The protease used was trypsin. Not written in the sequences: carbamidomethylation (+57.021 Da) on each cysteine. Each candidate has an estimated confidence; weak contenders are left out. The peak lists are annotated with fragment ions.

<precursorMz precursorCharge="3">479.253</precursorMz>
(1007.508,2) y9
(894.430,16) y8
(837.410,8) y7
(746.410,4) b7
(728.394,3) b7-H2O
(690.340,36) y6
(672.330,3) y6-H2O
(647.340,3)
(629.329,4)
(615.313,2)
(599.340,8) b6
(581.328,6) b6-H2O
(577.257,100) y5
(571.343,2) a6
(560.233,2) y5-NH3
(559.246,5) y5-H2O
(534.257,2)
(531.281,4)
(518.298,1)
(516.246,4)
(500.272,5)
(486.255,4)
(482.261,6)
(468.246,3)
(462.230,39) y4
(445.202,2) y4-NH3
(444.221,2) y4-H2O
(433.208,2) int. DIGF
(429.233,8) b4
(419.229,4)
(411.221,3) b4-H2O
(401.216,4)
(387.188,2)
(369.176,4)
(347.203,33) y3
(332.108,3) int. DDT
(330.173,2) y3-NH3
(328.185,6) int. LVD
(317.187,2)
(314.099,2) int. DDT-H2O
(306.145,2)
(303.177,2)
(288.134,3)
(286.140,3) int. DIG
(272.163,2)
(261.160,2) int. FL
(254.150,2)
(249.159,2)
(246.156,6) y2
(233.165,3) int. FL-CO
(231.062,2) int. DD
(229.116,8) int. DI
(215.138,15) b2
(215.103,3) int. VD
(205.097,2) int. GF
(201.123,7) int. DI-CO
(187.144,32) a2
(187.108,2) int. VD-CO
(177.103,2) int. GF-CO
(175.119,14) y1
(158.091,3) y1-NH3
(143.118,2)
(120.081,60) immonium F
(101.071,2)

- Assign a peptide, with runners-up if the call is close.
  - TLVDIGFLDDTAR (0.99)

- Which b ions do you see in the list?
  b2, b4, b6 and b7.

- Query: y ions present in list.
  y1, y2, y3, y4, y5, y6, y7, y8 and y9.